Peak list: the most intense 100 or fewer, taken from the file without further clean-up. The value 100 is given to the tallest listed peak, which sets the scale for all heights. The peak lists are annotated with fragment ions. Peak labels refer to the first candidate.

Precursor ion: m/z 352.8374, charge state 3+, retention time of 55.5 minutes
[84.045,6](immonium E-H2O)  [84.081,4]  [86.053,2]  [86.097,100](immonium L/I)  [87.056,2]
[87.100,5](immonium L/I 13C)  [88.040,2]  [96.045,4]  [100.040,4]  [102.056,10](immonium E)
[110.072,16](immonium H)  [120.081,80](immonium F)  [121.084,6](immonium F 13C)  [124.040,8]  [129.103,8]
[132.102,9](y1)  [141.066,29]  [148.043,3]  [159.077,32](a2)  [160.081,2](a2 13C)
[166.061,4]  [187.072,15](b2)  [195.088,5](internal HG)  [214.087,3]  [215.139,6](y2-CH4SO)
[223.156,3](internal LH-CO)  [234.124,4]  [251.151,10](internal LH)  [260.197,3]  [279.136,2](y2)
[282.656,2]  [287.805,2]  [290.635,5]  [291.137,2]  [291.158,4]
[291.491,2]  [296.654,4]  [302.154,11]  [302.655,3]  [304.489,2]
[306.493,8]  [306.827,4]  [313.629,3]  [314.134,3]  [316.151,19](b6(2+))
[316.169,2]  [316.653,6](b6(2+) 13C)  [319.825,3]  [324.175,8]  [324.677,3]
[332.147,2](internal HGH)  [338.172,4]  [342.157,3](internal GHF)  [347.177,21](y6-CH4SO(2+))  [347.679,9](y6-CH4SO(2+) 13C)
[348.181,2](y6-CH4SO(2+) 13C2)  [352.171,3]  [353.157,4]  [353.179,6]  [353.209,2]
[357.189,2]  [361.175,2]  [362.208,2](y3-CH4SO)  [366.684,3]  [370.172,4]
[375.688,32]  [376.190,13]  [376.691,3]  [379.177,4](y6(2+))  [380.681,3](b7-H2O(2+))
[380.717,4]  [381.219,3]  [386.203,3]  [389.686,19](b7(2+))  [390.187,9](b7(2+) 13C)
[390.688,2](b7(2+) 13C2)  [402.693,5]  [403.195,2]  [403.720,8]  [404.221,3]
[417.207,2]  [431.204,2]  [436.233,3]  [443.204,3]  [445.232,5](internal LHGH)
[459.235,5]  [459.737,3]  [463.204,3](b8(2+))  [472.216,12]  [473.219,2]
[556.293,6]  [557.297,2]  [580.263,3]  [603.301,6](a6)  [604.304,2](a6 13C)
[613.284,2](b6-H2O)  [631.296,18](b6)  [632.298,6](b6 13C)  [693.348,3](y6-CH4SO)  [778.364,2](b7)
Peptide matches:
1. GELHGHFM(+15.99)L (99%)
Mods: oxidation on M8; Theoretical neutral mass: 1055.4859 Da; Species: Homo sapiens

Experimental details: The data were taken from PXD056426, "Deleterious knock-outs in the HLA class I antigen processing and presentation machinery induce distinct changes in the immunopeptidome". The sample was taken from Homo sapiens. Experimental condition: strain: HAP1; material: cultured cells; extract: HLA class I immunopeptides (W6/32 immunoprecipitation). The peptides were measured without protease digestion. The measurements used Q Exactive HF as the mass spectrometer and HCD for fragmentation.